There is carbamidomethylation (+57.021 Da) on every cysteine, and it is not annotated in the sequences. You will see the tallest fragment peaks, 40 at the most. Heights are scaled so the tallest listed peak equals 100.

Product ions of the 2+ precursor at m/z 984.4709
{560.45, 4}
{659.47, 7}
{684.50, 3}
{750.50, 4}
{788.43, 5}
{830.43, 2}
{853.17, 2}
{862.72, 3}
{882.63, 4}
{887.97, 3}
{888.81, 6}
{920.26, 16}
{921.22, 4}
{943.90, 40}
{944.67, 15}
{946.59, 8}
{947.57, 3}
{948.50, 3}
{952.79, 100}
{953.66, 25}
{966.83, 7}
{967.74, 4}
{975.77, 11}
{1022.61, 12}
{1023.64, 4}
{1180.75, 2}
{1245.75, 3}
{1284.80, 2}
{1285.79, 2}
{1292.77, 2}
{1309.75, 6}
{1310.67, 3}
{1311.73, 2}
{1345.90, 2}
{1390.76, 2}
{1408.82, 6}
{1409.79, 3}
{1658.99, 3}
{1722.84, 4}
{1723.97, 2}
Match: ELRGVEM[+15.9949]DAYEVGQEVK
Match confidence: highly likely
Not ruled out: none
Monoisotopic mass: 1966.9306 Da; Error: -1.7 ppm; Bonds covered: 7 of 16; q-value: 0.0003; Source protein: Large ribosomal subunit protein uL3 (rplC, P42920); Residues: 82-98
Marked peaks:
560.45: y5
659.47: y6
684.50: b6
788.43: y7
920.26: y16(2+)
946.59: b8
947.57: b8 isotope
975.77: parent-H2O(2+)
1022.61: y9
1023.64: y9 isotope
1180.75: b10
1284.80: y11
1292.77: b11-NH3
1309.75: b11
1310.67: b11 isotope
1390.76: b12-H2O
1408.82: b12
1409.79: b12 isotope
1722.84: b15
1723.97: b15 isotope

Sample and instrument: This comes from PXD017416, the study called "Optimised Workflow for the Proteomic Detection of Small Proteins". The sample comes from Bacillus subtilis subsp. subtilis str. 168. Peptides were generated by digestion with trypsin. Fragmentation mode: CID. Low-resolution MS/MS; allow 0.5 m/z on fragment masses.